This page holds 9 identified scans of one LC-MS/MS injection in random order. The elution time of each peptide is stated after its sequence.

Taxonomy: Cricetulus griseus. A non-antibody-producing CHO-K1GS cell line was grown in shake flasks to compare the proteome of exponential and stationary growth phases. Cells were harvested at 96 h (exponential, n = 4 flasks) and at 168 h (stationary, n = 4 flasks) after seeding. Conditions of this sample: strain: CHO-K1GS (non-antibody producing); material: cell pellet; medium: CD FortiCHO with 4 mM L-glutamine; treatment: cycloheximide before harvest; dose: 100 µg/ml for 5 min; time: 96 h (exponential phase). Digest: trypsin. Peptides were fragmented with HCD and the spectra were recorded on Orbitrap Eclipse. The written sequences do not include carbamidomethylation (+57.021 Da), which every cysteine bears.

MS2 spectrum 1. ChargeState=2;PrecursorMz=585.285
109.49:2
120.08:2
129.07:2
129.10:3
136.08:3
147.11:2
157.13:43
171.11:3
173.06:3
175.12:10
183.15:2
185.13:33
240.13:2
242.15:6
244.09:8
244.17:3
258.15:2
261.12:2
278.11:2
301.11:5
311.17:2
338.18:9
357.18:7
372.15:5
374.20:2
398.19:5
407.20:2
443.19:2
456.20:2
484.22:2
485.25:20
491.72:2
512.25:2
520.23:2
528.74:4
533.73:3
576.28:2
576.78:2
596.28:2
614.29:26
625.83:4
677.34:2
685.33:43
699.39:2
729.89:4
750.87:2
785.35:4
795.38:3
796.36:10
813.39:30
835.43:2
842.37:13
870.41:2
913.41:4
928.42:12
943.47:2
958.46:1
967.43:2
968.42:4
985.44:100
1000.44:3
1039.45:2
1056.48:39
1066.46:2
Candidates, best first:
- LAGDQAEFYR [0.99]
Peak identities:
109.49:2 unknown
120.08:2 immonium F
129.07:2 internal AG
129.10:3 unknown
136.08:3 immonium Y
147.11:2 unknown
157.13:43 a2
171.11:3 unknown
173.06:3 internal GD
175.12:10 y1
183.15:2 unknown
185.13:33 b2
240.13:2 unknown
242.15:6 b3
244.09:8 internal DQ
244.17:3 unknown
258.15:2 unknown
261.12:2 unknown
278.11:2 unknown
301.11:5 internal GDQ
311.17:2 unknown
338.18:9 y2
357.18:7 b4
372.15:5 internal AGDQ
374.20:2 unknown
398.19:5 y6-H2O++
407.20:2 y6++
443.19:2 unknown
456.20:2 y7-NH3++
484.22:2 y8-H2O++
485.25:20 y3
491.72:2 unknown
512.25:2 unknown
520.23:2 y9-NH3++
528.74:4 y9++
533.73:3 unknown
576.28:2 parent-H2O++
576.78:2 parent-NH3++
596.28:2 y4-H2O
614.29:26 y4
625.83:4 unknown
677.34:2 unknown
685.33:43 y5
699.39:2 unknown
729.89:4 unknown
750.87:2 unknown
785.35:4 unknown
795.38:3 y6-H2O
796.36:10 y6-NH3
813.39:30 y6
835.43:2 unknown
842.37:13 unknown
870.41:2 unknown
913.41:4 unknown
928.42:12 y7
943.47:2 unknown
958.46:1 unknown
967.43:2 y8-H2O
968.42:4 y8-NH3
985.44:100 y8
1000.44:3 unknown
1039.45:2 y9-NH3
1056.48:39 y9
1066.46:2 unknown
Recorded at 42.5 min

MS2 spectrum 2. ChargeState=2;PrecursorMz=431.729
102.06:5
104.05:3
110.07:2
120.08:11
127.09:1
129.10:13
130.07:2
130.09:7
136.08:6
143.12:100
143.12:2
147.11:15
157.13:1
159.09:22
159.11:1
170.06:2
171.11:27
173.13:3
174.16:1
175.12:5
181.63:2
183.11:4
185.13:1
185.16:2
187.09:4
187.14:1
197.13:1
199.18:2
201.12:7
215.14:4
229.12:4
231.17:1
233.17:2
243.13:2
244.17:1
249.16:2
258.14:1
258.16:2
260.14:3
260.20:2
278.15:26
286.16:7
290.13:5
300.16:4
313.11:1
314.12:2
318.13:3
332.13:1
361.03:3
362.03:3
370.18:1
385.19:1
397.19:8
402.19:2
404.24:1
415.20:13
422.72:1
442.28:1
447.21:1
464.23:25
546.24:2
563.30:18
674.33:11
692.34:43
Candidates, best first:
- GLEVWMK [0.98]
Peak identities:
102.06:5 immonium E
104.05:3 immonium M
110.07:2 unknown
120.08:11 unknown
127.09:1 unknown
129.10:13 y1-H2O
130.07:2 unknown
130.09:7 y1-NH3
136.08:6 unknown
143.12:100 a2
143.12:2 unknown
147.11:15 y1
157.13:1 unknown
159.09:22 immonium W
159.11:1 unknown
170.06:2 unknown
171.11:27 b2
173.13:3 unknown
174.16:1 unknown
175.12:5 unknown
181.63:2 unknown
183.11:4 unknown
185.13:1 unknown
185.16:2 unknown
187.09:4 unknown
187.14:1 unknown
197.13:1 unknown
199.18:2 unknown
201.12:7 internal EV-CO
215.14:4 internal LE-CO
229.12:4 internal EV
231.17:1 unknown
233.17:2 unknown
243.13:2 internal LE
244.17:1 unknown
249.16:2 unknown
258.14:1 unknown
258.16:2 internal VW-CO
260.14:3 y2-H2O
260.20:2 unknown
278.15:26 y2
286.16:7 internal VW
290.13:5 internal WM-CO
300.16:4 b3
313.11:1 unknown
314.12:2 unknown
318.13:3 internal WM
332.13:1 unknown
361.03:3 unknown
362.03:3 unknown
370.18:1 unknown
385.19:1 unknown
397.19:8 internal EVW-H2O
402.19:2 unknown
404.24:1 unknown
415.20:13 internal EVW
422.72:1 parent-H2O++
442.28:1 unknown
447.21:1 y3-NH3
464.23:25 y3
546.24:2 internal EVWM
563.30:18 y4
674.33:11 y5-H2O
692.34:43 y5
Recorded at 60.0 min

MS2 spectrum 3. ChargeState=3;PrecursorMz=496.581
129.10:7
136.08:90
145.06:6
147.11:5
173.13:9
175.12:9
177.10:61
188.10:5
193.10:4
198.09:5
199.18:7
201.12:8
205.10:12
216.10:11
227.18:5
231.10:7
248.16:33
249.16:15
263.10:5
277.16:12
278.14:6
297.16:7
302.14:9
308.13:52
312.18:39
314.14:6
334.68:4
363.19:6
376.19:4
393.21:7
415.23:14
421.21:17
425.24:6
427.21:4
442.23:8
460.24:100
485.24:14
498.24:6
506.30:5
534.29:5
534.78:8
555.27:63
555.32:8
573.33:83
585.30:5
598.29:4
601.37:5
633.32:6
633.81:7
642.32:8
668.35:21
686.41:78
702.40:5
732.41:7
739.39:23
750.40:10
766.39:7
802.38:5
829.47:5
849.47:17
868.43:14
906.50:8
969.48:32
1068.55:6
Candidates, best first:
- GFNTVTEAIGADHR [0.99]
Peak identities:
129.10:7 unknown
136.08:90 unknown
145.06:6 unknown
147.11:5 unknown
173.13:9 unknown
175.12:9 y1
177.10:61 a2
188.10:5 unknown
193.10:4 unknown
198.09:5 unknown
199.18:7 unknown
201.12:8 unknown
205.10:12 b2
216.10:11 unknown
227.18:5 unknown
231.10:7 unknown
248.16:33 unknown
249.16:15 unknown
263.10:5 unknown
277.16:12 unknown
278.14:6 y5++
297.16:7 unknown
302.14:9 internal TEA
308.13:52 unknown
312.18:39 y2
314.14:6 unknown
334.68:4 y6++
363.19:6 unknown
376.19:4 unknown
393.21:7 unknown
415.23:14 unknown
421.21:17 unknown
425.24:6 unknown
427.21:4 y3
442.23:8 unknown
460.24:100 unknown
485.24:14 y9++
498.24:6 y4
506.30:5 unknown
534.29:5 unknown
534.78:8 y10++
555.27:63 y5
555.32:8 unknown
573.33:83 unknown
585.30:5 y11++
598.29:4 unknown
601.37:5 unknown
633.32:6 y12-H2O++
633.81:7 y12-NH3++
642.32:8 y12++
668.35:21 y6
686.41:78 unknown
702.40:5 unknown
732.41:7 unknown
739.39:23 y7
750.40:10 unknown
766.39:7 unknown
802.38:5 b8-H2O
829.47:5 unknown
849.47:17 unknown
868.43:14 y8
906.50:8 unknown
969.48:32 y9
1068.55:6 y10
Another precursor seems to contribute: SGYLLPDTK/2 at m/z 497.27, with b2 145.06, y1 147.11, y2 248.16, b3 308.13, y3 363.19, b4 421.21, y4 460.24, b5 534.29, y5 573.33, y6 686.41, y7 849.47, y8 906.50
Recorded at 46.7 min

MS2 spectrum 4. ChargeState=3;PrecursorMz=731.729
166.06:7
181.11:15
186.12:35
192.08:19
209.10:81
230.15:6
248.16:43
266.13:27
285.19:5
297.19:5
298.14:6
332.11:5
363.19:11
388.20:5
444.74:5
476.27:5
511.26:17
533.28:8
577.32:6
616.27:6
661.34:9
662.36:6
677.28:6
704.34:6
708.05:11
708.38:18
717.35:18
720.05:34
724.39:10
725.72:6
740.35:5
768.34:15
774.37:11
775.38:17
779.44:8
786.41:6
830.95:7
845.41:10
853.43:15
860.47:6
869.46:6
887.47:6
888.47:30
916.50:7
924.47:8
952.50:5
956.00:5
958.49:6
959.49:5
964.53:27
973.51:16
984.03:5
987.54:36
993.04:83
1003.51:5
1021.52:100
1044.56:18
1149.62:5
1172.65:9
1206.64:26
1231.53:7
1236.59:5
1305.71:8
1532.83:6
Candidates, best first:
- AHGPGLQGGLVGKPAEFTIDTK [0.99]
Peak identities:
166.06:7 unknown
181.11:15 a2
186.12:35 internal GK
192.08:19 unknown
209.10:81 b2
230.15:6 y2-H2O
248.16:43 y2
266.13:27 b3
285.19:5 internal VGK
297.19:5 internal KPA
298.14:6 internal PAE
332.11:5 unknown
363.19:11 y3
388.20:5 b9++
444.74:5 b10++
476.27:5 y4
511.26:17 y9++
533.28:8 b6
577.32:6 y5
616.27:6 unknown
661.34:9 b7
662.36:6 unknown
677.28:6 unknown
704.34:6 unknown
708.05:11 y21+++
708.38:18 y21+++ M+1
717.35:18 unknown
720.05:34 unknown
724.39:10 y6
725.72:6 parent-H2O+++
740.35:5 unknown
768.34:15 unknown
774.37:11 unknown
775.38:17 b9
779.44:8 unknown
786.41:6 unknown
830.95:7 y16++
845.41:10 unknown
853.43:15 y7
860.47:6 a10
869.46:6 unknown
887.47:6 unknown
888.47:30 b10
916.50:7 unknown
924.47:8 y8
952.50:5 unknown
956.00:5 unknown
958.49:6 unknown
959.49:5 unknown
964.53:27 y19++
973.51:16 b20++
984.03:5 y20-H2O++
987.54:36 b11
993.04:83 y20++
1003.51:5 y9-H2O
1021.52:100 y9
1044.56:18 b12
1149.62:5 y10
1172.65:9 b13
1206.64:26 y11
1231.53:7 unknown
1236.59:5 unknown
1305.71:8 y12
1532.83:6 y15
Another precursor seems to contribute: ILDYIQPSTQER/2 at m/z 731.88, with y6 717.35, y7 845.41, y8 958.49, y10 1236.59
Recorded at 55.0 min

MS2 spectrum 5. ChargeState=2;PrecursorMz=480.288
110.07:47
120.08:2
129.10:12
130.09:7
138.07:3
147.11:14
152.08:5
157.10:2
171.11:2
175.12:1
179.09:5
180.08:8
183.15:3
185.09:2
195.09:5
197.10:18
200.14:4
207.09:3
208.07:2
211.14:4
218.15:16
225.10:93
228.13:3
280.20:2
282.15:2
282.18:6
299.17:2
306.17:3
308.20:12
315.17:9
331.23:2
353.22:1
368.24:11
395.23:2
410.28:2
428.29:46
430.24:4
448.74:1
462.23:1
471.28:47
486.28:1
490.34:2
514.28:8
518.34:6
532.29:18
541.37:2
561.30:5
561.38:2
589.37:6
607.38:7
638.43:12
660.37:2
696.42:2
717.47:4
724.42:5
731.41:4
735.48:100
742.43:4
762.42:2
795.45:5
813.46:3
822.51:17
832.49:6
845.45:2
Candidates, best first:
- HSPPIPLAK [0.99]
Peak identities:
110.07:47 immonium H
120.08:2 unknown
129.10:12 y1-H2O
130.09:7 y1-NH3
138.07:3 unknown
147.11:14 y1
152.08:5 unknown
157.10:2 internal SP-CO
171.11:2 unknown
175.12:1 unknown
179.09:5 unknown
180.08:8 unknown
183.15:3 internal PI-CO
185.09:2 internal SP
195.09:5 unknown
197.10:18 a2
200.14:4 y2-H2O
207.09:3 b2-H2O
208.07:2 unknown
211.14:4 internal PI
218.15:16 y2
225.10:93 b2
228.13:3 unknown
280.20:2 unknown
282.15:2 internal SPP
282.18:6 internal PLA
299.17:2 unknown
306.17:3 b6-H2O++
308.20:12 internal PPI
315.17:9 b6++
331.23:2 y3
353.22:1 unknown
368.24:11 y7++
395.23:2 internal SPPI
410.28:2 y4-H2O
428.29:46 y4
430.24:4 unknown
448.74:1 unknown
462.23:1 unknown
471.28:47 parent-H2O++
486.28:1 unknown
490.34:2 unknown
514.28:8 b5-H2O
518.34:6 internal PPIPL
532.29:18 b5
541.37:2 y5
561.30:5 unknown
561.38:2 unknown
589.37:6 internal PPIPLA
607.38:7 unknown
638.43:12 y6
660.37:2 unknown
696.42:2 unknown
717.47:4 unknown
724.42:5 b7-H2O
731.41:4 unknown
735.48:100 y7
742.43:4 b7
762.42:2 unknown
795.45:5 b8-H2O
813.46:3 b8
822.51:17 y8
832.49:6 unknown
845.45:2 unknown
Recorded at 28.5 min

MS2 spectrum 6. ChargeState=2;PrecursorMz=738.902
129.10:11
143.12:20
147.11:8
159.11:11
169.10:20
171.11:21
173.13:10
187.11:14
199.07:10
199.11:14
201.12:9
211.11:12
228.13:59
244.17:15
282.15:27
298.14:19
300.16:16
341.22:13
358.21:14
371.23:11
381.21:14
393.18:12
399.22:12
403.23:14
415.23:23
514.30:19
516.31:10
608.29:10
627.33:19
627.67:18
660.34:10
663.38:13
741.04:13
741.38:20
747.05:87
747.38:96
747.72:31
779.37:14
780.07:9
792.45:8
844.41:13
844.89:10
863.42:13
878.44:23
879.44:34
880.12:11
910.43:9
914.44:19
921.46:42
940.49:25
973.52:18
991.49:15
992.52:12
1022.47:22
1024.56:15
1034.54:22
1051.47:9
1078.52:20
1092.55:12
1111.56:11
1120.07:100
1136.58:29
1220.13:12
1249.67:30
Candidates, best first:
- VQIYTADISEIPK [0.99]
Peak identities:
129.10:11 y1-H2O
143.12:20 unknown
147.11:8 y1
159.11:11 unknown
169.10:20 unknown
171.11:21 unknown
173.13:10 unknown
187.11:14 unknown
199.07:10 unknown
199.11:14 unknown
201.12:9 unknown
211.11:12 b2-NH3
228.13:59 b2
244.17:15 y2
282.15:27 unknown
298.14:19 unknown
300.16:16 unknown
341.22:13 b3
358.21:14 unknown
371.23:11 unknown
381.21:14 unknown
393.18:12 unknown
399.22:12 unknown
403.23:14 unknown
415.23:23 unknown
514.30:19 unknown
516.31:10 unknown
608.29:10 unknown
627.33:19 unknown
627.67:18 unknown
660.34:10 unknown
663.38:13 unknown
741.04:13 unknown
741.38:20 unknown
747.05:87 unknown
747.38:96 unknown
747.72:31 unknown
779.37:14 unknown
780.07:9 unknown
792.45:8 unknown
844.41:13 unknown
844.89:10 unknown
863.42:13 unknown
878.44:23 unknown
879.44:34 unknown
880.12:11 unknown
910.43:9 unknown
914.44:19 unknown
921.46:42 unknown
940.49:25 unknown
973.52:18 y9
991.49:15 unknown
992.52:12 unknown
1022.47:22 unknown
1024.56:15 unknown
1034.54:22 unknown
1051.47:9 unknown
1078.52:20 unknown
1092.55:12 unknown
1111.56:11 unknown
1120.07:100 unknown
1136.58:29 y10
1220.13:12 unknown
1249.67:30 y11
Recorded at 70.0 min

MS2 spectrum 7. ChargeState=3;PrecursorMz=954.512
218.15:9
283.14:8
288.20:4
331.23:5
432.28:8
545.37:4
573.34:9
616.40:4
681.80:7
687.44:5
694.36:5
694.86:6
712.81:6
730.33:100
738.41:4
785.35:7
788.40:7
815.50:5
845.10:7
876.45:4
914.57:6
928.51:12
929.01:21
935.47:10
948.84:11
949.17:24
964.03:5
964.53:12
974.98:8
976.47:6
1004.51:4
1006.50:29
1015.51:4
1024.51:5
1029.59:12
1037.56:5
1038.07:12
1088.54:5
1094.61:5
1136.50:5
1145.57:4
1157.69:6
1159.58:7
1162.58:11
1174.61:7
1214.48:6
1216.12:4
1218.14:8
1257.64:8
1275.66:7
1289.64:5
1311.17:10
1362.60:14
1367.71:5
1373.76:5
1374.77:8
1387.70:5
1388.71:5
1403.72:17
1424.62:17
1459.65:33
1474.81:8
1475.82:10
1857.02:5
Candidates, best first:
- KLGESCLFAPANVTSEKDVQAALTLAK [0.99]
Peak identities:
218.15:9 y2
283.14:8 internal PAN
288.20:4 unknown
331.23:5 y3
432.28:8 y4
545.37:4 y5
573.34:9 unknown
616.40:4 y6
681.80:7 unknown
687.44:5 y7
694.36:5 b13++
694.86:6 b13++ M+1
712.81:6 unknown
730.33:100 unknown
738.41:4 unknown
785.35:7 unknown
788.40:7 b7
815.50:5 y8
845.10:7 unknown
876.45:4 unknown
914.57:6 y9
928.51:12 y18++
929.01:21 y18++ M+1
935.47:10 b8
948.84:11 parent-NH3+++
949.17:24 parent-NH3+++ M+1
964.03:5 y19++
964.53:12 y19++ M+1
974.98:8 unknown
976.47:6 unknown
1004.51:4 unknown
1006.50:29 b9
1015.51:4 b19-NH3++
1024.51:5 unknown
1029.59:12 y10
1037.56:5 y20++
1038.07:12 y20++ M+1
1088.54:5 unknown
1094.61:5 unknown
1136.50:5 unknown
1145.57:4 unknown
1157.69:6 y11
1159.58:7 unknown
1162.58:11 unknown
1174.61:7 unknown
1214.48:6 unknown
1216.12:4 unknown
1218.14:8 unknown
1257.64:8 unknown
1275.66:7 unknown
1289.64:5 unknown
1311.17:10 unknown
1362.60:14 unknown
1367.71:5 unknown
1373.76:5 y13
1374.77:8 y13 M+1
1387.70:5 b13
1388.71:5 b13 M+1
1403.72:17 unknown
1424.62:17 unknown
1459.65:33 unknown
1474.81:8 y14
1475.82:10 y14 M+1
1857.02:5 unknown
Another precursor seems to contribute: GTQLGDKLDSFIQPPECSSNDGVELR/3 at m/z 954.79, with y2 288.20, y5 573.34, y9 976.47, y10 1136.50, b11 1162.58, b12 1275.66, y12 1362.60, b13 1403.72, y13 1459.65
Recorded at 79.3 min

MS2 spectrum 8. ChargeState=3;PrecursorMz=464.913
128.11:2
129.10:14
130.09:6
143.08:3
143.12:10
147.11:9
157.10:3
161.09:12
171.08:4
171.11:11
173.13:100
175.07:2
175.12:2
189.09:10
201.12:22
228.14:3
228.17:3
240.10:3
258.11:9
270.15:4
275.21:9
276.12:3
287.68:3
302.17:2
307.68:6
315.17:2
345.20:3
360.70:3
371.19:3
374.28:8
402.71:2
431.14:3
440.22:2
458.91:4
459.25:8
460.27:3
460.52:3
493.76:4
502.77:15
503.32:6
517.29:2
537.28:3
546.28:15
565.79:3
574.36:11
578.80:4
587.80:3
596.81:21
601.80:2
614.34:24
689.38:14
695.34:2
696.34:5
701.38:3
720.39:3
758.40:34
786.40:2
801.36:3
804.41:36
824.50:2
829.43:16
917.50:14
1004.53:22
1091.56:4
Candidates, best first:
- SLTSSLDDAEVKK [0.99]
Peak identities:
128.11:2 unknown
129.10:14 y1-H2O
130.09:6 y1-NH3
143.08:3 unknown
143.12:10 unknown
147.11:9 y1
157.10:3 unknown
161.09:12 internal TS-CO
171.08:4 internal TS-H2O
171.11:11 unknown
173.13:100 a2
175.07:2 internal SS
175.12:2 unknown
189.09:10 internal TS
201.12:22 b2
228.14:3 unknown
228.17:3 internal VK
240.10:3 unknown
258.11:9 internal TSS-H2O
270.15:4 unknown
275.21:9 y2
276.12:3 internal TSS
287.68:3 y5++
302.17:2 b3
307.68:6 unknown
315.17:2 unknown
345.20:3 y6++
360.70:3 unknown
371.19:3 b4-H2O
374.28:8 y3
402.71:2 y7++
431.14:3 internal DDAE
440.22:2 unknown
458.91:4 parent-H2O+++
459.25:8 y8++
460.27:3 unknown
460.52:3 unknown
493.76:4 y9-H2O++
502.77:15 y9++
503.32:6 y4
517.29:2 unknown
537.28:3 y10-H2O++
546.28:15 y10++
565.79:3 unknown
574.36:11 y5
578.80:4 unknown
587.80:3 y11-H2O++
596.81:21 y11++
601.80:2 unknown
614.34:24 unknown
689.38:14 y6
695.34:2 unknown
696.34:5 unknown
701.38:3 unknown
720.39:3 unknown
758.40:34 unknown
786.40:2 y7-H2O
801.36:3 b8-H2O
804.41:36 y7
824.50:2 unknown
829.43:16 unknown
917.50:14 y8
1004.53:22 y9
1091.56:4 y10
Another precursor seems to contribute: VAGSPGWVR/2 at m/z 464.75, with b2 171.11, y1 175.12, b3 228.14, b4 315.17, y3 460.27, y4 517.29, y5 614.34, y6 701.38, y7 758.40, y8 829.43
Recorded at 35.7 min

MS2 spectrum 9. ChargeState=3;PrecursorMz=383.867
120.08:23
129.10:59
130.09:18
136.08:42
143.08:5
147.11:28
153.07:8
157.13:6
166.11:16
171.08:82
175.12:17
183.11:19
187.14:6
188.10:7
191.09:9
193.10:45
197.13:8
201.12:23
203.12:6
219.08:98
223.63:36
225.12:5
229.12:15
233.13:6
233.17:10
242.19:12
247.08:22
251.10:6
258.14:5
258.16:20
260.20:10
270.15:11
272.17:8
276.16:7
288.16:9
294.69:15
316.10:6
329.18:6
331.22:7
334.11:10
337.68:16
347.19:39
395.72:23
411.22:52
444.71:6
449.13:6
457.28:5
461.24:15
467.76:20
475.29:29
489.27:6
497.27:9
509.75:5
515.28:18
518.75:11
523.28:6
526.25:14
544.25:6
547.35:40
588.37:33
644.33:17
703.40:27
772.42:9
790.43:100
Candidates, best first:
- LDMSDLKAEK [0.99]
Peak identities:
120.08:23 unknown
129.10:59 y1-H2O
130.09:18 y1-NH3
136.08:42 unknown
143.08:5 unknown
147.11:28 y1
153.07:8 unknown
157.13:6 unknown
166.11:16 unknown
171.08:82 unknown
175.12:17 unknown
183.11:19 unknown
187.14:6 unknown
188.10:7 unknown
191.09:9 unknown
193.10:45 unknown
197.13:8 unknown
201.12:23 a2
203.12:6 unknown
219.08:98 unknown
223.63:36 unknown
225.12:5 unknown
229.12:15 b2
233.13:6 unknown
233.17:10 unknown
242.19:12 unknown
247.08:22 unknown
251.10:6 unknown
258.14:5 y2-H2O
258.16:20 unknown
260.20:10 unknown
270.15:11 unknown
272.17:8 unknown
276.16:7 y2
288.16:9 unknown
294.69:15 y5++
316.10:6 internal DMS-H2O
329.18:6 y3-H2O
331.22:7 unknown
334.11:10 internal DMS
337.68:16 unknown
347.19:39 y3
395.72:23 y7++
411.22:52 unknown
444.71:6 unknown
449.13:6 internal DMSD
457.28:5 y4-H2O
461.24:15 y8++
467.76:20 unknown
475.29:29 y4
489.27:6 unknown
497.27:9 unknown
509.75:5 y9-H2O++
515.28:18 unknown
518.75:11 y9++
523.28:6 unknown
526.25:14 unknown
544.25:6 unknown
547.35:40 unknown
588.37:33 y5
644.33:17 unknown
703.40:27 y6
772.42:9 y7-H2O
790.43:100 y7
Recorded at 39.3 min